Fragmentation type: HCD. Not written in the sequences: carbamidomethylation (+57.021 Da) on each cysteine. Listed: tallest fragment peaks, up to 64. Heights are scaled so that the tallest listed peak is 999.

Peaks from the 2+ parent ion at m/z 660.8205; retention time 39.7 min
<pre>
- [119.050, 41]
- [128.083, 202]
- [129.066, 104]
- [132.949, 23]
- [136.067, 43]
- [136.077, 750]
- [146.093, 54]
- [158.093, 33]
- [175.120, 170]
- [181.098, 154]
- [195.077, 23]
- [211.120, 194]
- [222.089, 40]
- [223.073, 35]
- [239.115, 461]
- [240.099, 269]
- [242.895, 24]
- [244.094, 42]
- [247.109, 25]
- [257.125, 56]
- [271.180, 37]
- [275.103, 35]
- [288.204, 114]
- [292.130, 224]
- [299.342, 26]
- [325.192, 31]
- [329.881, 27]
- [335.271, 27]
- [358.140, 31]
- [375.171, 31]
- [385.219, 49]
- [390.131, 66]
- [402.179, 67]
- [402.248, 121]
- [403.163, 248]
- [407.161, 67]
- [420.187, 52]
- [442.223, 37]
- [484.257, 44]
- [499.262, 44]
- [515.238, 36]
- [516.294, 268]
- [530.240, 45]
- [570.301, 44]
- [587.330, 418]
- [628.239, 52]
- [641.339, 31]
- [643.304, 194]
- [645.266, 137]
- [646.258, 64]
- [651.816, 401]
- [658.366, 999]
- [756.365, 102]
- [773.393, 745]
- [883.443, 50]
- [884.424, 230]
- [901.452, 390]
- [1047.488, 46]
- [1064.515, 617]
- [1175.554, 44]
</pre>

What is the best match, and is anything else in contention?
QQYQDAANNLR
Match confidence: 0.99

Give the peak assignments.
- imm Y, 136.077
- y1-NH3, 158.093
- y1, 175.120
- b2-H2O, 239.115
- b2-NH3, 240.099
- int(QD), 244.094
- b2, 257.125
- y2-NH3, 271.180
- y2, 288.204
- int(QY), 292.130
- y3-NH3, 385.219
- b3-H2O, 402.179
- y3, 402.248
- b3-NH3, 403.163
- int(YQD), 407.161
- b3, 420.187
- y8-H2O++, 442.223
- y4-NH3, 499.262
- y4, 516.294
- b4-H2O, 530.240
- y5-NH3, 570.301
- y5, 587.330
- y6-NH3, 641.339
- b5-H2O, 645.266
- parent-H2O++, 651.816
- y6, 658.366
- y7-NH3, 756.365
- y7, 773.393
- y8-H2O, 883.443
- y8-NH3, 884.424
- y8, 901.452
- y9-NH3, 1047.488
- y9, 1064.515
- y10-NH3, 1175.554

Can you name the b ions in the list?
b2 and b3.